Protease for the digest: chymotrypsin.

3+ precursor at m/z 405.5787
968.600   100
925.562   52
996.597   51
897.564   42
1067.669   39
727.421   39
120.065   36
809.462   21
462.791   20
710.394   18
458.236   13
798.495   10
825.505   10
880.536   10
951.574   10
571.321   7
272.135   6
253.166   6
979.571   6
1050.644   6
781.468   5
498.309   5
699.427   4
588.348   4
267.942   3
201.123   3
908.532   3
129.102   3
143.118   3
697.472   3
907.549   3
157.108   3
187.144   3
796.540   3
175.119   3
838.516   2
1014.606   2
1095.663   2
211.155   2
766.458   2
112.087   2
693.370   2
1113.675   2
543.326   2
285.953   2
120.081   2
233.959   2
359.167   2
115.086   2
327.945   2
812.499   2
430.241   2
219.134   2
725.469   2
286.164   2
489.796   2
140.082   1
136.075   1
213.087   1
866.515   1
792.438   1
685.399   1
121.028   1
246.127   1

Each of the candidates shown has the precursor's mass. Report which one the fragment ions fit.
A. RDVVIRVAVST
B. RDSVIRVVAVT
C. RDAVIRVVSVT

B (RDSVIRVVAVT).

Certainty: 99%
Fragment annotation: 968.600 a_9+, 925.562 b_8+, 996.597 b_9+, 897.564 a_8+, 1067.669 a_10+, 727.421 b_6+, 120.065 y_1+, 809.462 b_7-NH3+, 710.394 b_6-NH3+, 458.236 b_4+, 571.321 b_5+, 272.135 b_2+, 979.571 b_9-NH3+, 699.427 a_6+, 201.123 y_2-H2O+, 908.532 b_8-NH3+, 907.549 b_8-H2O+, 1095.663 b_10+, 112.087 imm. R-NH3, 543.326 a_5+, 359.167 b_3+, 430.241 a_4+, 219.134 y_2+, 286.164 b_5++, 489.796 b_9-H2O++